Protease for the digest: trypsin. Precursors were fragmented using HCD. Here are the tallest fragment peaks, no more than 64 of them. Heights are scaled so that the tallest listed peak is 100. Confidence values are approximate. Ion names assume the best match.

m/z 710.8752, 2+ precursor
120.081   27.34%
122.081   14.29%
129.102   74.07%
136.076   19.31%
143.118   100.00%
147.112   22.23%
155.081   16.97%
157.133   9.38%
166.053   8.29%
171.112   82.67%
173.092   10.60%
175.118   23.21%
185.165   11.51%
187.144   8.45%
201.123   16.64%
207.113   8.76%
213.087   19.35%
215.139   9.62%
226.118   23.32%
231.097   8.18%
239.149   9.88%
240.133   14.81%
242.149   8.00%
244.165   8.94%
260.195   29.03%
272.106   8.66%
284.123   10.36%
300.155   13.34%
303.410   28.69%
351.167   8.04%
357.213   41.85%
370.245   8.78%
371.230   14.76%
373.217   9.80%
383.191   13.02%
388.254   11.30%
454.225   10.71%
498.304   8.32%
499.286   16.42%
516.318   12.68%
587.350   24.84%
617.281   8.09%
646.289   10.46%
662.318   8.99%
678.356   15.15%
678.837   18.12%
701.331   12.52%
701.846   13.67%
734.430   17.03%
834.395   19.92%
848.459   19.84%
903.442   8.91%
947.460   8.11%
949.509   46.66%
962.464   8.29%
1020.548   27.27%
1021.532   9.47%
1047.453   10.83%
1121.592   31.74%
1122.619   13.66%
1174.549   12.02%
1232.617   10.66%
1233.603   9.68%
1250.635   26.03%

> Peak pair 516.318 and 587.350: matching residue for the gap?
The gap equals 71.032 and corresponds to alanine (A), which has a residue mass of 71.037.

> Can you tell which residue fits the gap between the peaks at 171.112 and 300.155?
Here the gap is 129.043, a match for glutamate (E) with its residue mass of 129.043.

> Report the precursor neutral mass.
1419.736 Da [(m/z − 1.00728) × 2].

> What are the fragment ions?
260.195 -> y2 +KL, 388.254 -> y3 +Q, 516.318 -> y4 +Q, 587.350 -> y5 +A, 848.459 -> y7 +NF, 949.509 -> y8 +T, 1020.548 -> y9 +A, 1121.592 -> y10 +T, 1250.635 -> y11 +E, 171.112 -> b2 +AV, 300.155 -> b3 +E, 834.395 -> b8, 370.245 -> y3-H2O, 371.230 -> y3-NH3, 498.304 -> y4-H2O, 499.286 -> y4-NH3, 1232.617 -> y11-H2O, 1233.603 -> y11-NH3, 383.191 -> b4-H2O, 454.225 -> b5-H2O, 143.118 -> a2, 155.081 -> internal TA-H2O, 173.092 -> internal TA, 213.087 -> internal ET-H2O, 231.097 -> internal ET, 120.081 -> F immonium

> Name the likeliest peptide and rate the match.
AVETATNFAQQKL (99%)

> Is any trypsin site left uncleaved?
Missed sites: 1, after K12.

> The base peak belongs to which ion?
What appears at m/z 143.118 is a2, namely the first 2 residues (AV), charge 1+, minus CO.